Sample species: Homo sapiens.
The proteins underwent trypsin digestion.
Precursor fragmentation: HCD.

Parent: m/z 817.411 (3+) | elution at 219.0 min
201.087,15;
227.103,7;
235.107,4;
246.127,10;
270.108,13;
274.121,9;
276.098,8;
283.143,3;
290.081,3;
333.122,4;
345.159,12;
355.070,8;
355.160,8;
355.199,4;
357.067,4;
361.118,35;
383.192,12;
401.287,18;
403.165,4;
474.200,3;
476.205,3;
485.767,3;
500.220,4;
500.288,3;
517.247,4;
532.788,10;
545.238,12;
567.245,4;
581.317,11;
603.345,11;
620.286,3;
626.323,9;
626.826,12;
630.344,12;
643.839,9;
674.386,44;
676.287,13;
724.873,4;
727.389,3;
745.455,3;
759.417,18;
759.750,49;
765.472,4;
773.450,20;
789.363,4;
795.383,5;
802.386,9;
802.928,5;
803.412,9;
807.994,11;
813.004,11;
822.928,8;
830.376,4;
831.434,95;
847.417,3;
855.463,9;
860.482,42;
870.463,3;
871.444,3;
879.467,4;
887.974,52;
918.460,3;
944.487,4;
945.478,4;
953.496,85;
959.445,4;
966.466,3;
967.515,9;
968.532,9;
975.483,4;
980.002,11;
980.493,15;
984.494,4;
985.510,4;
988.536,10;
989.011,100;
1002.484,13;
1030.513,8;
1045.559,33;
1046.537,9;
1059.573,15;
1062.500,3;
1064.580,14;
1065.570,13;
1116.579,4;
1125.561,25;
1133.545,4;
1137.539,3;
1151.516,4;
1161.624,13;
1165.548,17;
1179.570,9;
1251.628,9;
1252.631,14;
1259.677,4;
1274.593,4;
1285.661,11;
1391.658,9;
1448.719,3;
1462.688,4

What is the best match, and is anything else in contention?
{"AEC(cam)LAMLGRYPEAQSVASDILR": "99%"}

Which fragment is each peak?
  201.09 b2
  227.10 internal PE
  246.13 internal C(cam)L-CO
  274.12 internal C(cam)L
  290.08 internal EC(cam)
  333.12 a3
  345.16 internal C(cam)LA
  361.12 b3
  401.29 y3
  403.17 internal EC(cam)L
  474.20 b4
  485.77 y9-H2O^2
  517.25 a5
  545.24 b5
  603.35 y5
  674.39 y6
  676.29 b6
  724.87 y13^2
  773.45 y7
  789.36 b7
  802.93 y14^2
  822.93 y15-NH3^2
  830.38 b15-H2O^2
  831.43 y15^2
  860.48 y8
  879.47 y16-NH3^2
  887.97 y16^2
  944.49 y17-H2O^2
  953.50 y17^2
  959.45 b18-NH3^2
  980.00 y18-H2O^2
  980.49 y18-NH3^2
  988.54 y9
  989.01 y18^2
  1002.48 b9
  1045.56 y19^2
  1059.57 y10
  1116.58 y20-H2O^2
  1125.56 y20^2
  1165.55 b10
  1285.66 y12
  1391.66 b12
  1462.69 b13

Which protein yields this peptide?
DnaJ homolog subfamily C member 7 (DNAJC7, Q99615), residues 183 to 204.